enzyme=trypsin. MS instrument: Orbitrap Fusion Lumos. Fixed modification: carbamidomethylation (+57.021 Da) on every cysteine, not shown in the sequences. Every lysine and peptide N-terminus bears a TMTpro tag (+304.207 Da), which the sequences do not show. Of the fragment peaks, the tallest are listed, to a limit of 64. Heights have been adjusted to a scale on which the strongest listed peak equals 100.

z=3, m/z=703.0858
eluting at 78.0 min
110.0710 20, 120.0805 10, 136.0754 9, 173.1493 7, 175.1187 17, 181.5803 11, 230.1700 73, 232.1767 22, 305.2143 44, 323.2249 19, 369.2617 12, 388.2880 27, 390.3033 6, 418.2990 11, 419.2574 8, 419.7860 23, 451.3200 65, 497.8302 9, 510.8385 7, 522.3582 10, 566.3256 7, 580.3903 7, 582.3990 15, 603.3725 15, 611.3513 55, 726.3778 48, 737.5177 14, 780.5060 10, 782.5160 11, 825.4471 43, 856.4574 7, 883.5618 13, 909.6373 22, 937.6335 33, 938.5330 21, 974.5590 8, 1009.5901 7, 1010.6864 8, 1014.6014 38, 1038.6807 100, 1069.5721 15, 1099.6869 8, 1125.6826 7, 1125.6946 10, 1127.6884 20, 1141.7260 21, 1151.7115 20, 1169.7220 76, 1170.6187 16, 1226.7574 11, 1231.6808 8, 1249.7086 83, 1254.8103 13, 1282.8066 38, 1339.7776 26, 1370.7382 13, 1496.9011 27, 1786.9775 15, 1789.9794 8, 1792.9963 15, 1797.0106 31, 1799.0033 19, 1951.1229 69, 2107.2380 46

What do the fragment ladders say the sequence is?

The neutral mass of the precursor (m/z 703.0858, 3+) is 2106.236 Da.

With water plus a proton (19.018) as the starting point, the y ladder from the C-terminus reads:
y1 451.3200: +432.3022 = K(+304.21)
y2 611.3513: +160.0313 = C(+57.02)
y3 726.3778: +115.0265 = D
y4 825.4471: +99.0693 = V
y5 938.5330: +113.0859 = L/I
y6 1069.5721: +131.0391 = M
y7 1170.6187: +101.0466 = T
y9 1370.7382: +200.1195 = a gap, perhaps L/I + S, or T + V
Beyond the last y ion, up to the whole peptide (MH+): 736.50 = K(+304.21) with the terminal +304.21

The b ions, taken from the N-terminus, build up from a proton (1.007):
b1 737.5177: +736.5104 = K(+304.21) with the terminal +304.21
b3 937.6335: +200.1158 = a gap, perhaps L/I + S, or T + V
b4 1038.6807: +101.0472 = T
b5 1169.7220: +131.0413 = M
b6 1282.8066: +113.0846 = L/I
b8 1496.9011: +214.0945 = a gap, perhaps D + V
What is left from the last b ion to MH+ less water: 592.33 = a gap, perhaps C(+57.02) + K(+304.21)

These singly charged ions give only part of the sequence: K[200.1158 Da]TMLVDCK. Read L as L or I.

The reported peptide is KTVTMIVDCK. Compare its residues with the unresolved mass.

200.1158: TV, 200.116 by calculation
Calculated mass 2106.236 Da; observed 2106.236 Da.

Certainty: near certain
Ions assigned: 451.3200 is y1; 611.3513 is y2; 726.3778 is y3; 825.4471 is y4; 938.5330 is y5; 1069.5721 is y6; 1170.6187 is y7; 1370.7382 is y9; 737.5177 is b1; 369.2617 is b1²⁺; 419.7860 is b2²⁺; 937.6335 is b3; 1038.6807 is b4; 1169.7220 is b5; 1282.8066 is b6; 1496.9011 is b8; 510.8385 is b4-H2O²⁺; 1151.7115 is b5-H2O; 909.6373 is a3; 1010.6864 is a4; 1141.7260 is a5; 1254.8103 is a6; 2107.2380 is prec; 305.2143 is cleaved tag